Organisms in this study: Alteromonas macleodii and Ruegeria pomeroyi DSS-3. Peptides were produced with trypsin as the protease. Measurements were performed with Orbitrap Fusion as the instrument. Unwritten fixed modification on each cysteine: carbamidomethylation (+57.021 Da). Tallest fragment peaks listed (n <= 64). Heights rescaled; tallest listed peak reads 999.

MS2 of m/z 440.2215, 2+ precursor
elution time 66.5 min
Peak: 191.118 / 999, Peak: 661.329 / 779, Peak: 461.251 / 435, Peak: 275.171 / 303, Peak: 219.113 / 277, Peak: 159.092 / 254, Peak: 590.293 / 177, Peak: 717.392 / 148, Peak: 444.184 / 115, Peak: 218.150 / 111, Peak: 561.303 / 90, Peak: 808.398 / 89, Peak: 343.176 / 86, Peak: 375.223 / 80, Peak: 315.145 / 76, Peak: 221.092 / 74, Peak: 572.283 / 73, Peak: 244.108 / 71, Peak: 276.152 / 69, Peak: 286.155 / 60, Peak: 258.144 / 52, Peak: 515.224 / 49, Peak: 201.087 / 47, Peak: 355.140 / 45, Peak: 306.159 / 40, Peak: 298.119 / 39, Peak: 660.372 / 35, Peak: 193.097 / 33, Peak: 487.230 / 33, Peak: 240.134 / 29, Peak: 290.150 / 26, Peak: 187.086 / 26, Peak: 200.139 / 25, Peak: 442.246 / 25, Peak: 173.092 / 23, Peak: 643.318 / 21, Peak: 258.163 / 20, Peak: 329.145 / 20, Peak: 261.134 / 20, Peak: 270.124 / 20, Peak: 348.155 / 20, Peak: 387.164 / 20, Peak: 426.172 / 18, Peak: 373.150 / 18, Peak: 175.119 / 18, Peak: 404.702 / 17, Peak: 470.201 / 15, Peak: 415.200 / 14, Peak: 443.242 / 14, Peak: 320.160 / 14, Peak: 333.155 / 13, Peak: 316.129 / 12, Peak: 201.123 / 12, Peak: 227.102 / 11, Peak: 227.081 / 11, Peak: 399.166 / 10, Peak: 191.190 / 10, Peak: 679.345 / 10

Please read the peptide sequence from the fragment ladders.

Charge 2+ and m/z 440.2215 put the neutral mass of the precursor at 878.428 Da.

y series | from C-terminus | start H2O + H+ (19.018):
y2 218.150: +199.132 = a gap that may be A + K (this step gives no order)
y3 275.171: +57.021 = G
y4 461.251: +186.080 = W
y5 590.293: +129.042 = E
y6 661.329: +71.036 = A
y7 808.398: +147.069 = F
From the last y ion up to MH+: 71.04 = A

Take a proton (1.007) as the start and read the b series from the N-terminus:
b2 219.113: +218.106 = a gap that may be A + F (this step gives no order)
b3 290.150: +71.037 = A

Combined: AFAEWG(199.132 Da). These steps give only the mass of each gap.

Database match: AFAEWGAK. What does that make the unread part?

- AK: calculated 199.132, observed 199.132
Total: 878.429 Da calculated, 878.428 Da from the precursor.

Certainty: very strong
Annotation: imm(W) at 159.092; internal-AE-28 at 173.092; a2 at 191.118; y2-18 at 200.139; internal-AE at 201.087; y2-17 at 201.123; y2 at 218.150; b2 at 219.113; internal-WG at 244.108; y3-17 at 258.144; y3 at 275.171; b3 at 290.150; internal-EW-18 at 298.119; internal-WGA at 315.145; internal-EW at 316.129; internal-FAE at 348.155; internal-EWG-18 at 355.140; internal-EWG at 373.150; internal-AEW at 387.164; y7^2+ at 404.702; y4-18 at 443.242; internal-AEWG at 444.184; y4 at 461.251; y5-18 at 572.283; y5 at 590.293; y6-18 at 643.318; y6 at 661.329; y7 at 808.398
Probably mixed in: YGVWVEK/2 at m/z 440.73, with b2 at 221.092; b3 at 320.160; y3 at 375.223; y4 at 561.303; y5 at 660.372; y6 at 717.392